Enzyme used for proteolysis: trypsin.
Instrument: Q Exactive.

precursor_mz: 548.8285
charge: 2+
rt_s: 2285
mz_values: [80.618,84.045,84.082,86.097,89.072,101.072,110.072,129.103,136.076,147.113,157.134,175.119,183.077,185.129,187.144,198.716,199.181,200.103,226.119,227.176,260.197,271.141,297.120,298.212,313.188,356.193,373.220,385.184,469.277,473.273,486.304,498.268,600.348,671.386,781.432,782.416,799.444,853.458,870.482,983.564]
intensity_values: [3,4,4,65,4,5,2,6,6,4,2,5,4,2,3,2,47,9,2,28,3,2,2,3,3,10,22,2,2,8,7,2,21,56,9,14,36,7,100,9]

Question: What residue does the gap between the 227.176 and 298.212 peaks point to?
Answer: For a gap of 71.036, the match is alanine (A), with residue mass 71.037.

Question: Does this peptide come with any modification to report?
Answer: None to report.

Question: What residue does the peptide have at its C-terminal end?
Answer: Residue: arginine (R).

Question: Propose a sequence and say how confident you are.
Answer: LLAQANLPTR
How sure: 99%

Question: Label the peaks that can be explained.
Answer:
- 84.045: imm Q-17
- 86.097: imm L/I
- 101.072: imm Q
- 157.134: internal-LA-28
- 175.119: y1
- 185.129: internal-LA
- 199.181: a2
- 200.103: internal-AQ
- 227.176: b2
- 271.141: internal-AQA
- 298.212: b3
- 313.188: internal-LAQ
- 356.193: y3-17
- 373.220: y3
- 385.184: internal-AQAN
- 469.277: y4-17
- 486.304: y4
- 600.348: y5
- 671.386: y6
- 781.432: y7-18
- 782.416: y7-17
- 799.444: y7
- 853.458: y8-17
- 870.482: y8
- 983.564: y9

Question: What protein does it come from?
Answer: Alcohol dehydrogenase, iron-dependent (FUT82_01120, A0A0B7GWS6, Treponema phagedenis), residues 329 to 338.

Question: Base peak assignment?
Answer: The peak at m/z 870.482 belongs to y8, i.e. the last 8 residues (AQANLPTR), charge 1+.

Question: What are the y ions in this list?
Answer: y1, y3, y4, y5, y6, y7, y8 and y9.

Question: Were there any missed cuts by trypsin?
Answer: Count: 0.